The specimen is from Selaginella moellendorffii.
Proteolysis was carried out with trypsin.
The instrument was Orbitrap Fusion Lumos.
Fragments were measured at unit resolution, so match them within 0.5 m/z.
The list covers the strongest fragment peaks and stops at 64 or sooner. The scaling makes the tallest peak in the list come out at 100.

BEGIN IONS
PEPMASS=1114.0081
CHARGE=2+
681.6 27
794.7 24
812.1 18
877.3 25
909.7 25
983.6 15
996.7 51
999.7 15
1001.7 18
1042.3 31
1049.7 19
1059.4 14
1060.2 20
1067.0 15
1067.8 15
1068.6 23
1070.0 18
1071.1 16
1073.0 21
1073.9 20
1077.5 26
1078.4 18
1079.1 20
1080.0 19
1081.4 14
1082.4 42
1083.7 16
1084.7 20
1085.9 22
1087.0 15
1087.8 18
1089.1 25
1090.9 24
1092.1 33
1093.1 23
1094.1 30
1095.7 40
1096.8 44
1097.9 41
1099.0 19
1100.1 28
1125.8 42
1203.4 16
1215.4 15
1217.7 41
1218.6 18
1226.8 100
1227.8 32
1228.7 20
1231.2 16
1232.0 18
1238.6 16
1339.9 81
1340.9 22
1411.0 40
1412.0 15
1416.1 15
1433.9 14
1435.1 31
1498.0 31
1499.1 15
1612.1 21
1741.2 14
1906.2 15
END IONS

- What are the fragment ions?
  {"681.6": "y5", "794.7": "y6 +I", "909.7": "y7 +D", "996.7": "y8 +S", "1125.8": "y9 +E", "1226.8": "y10 +T", "1339.9": "y11 +L", "1411.0": "y12 +A", "1498.0": "y13 +S", "1612.1": "y14 +N", "1741.2": "y15 +E", "1042.3": "y19 2+", "1001.7": "b11", "1232.0": "b13 +TE", "1433.9": "b15 +SD", "1906.2": "b19", "983.6": "b11-H2O", "1084.7": "b12-H2O", "1227.8": "y10 isotope", "1340.9": "y11 isotope", "1412.0": "y12 isotope", "1499.1": "y13 isotope"}

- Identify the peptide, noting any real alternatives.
  SGGIGDENSALTESDIEETFR (prob. 0.99)

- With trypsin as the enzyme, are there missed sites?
  Zero.

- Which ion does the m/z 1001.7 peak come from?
  m/z 1001.7 = b11; the first 11 residues (SGGIGDENSAL), charge 1+.

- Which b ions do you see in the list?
  b11, b13, b15 and b19.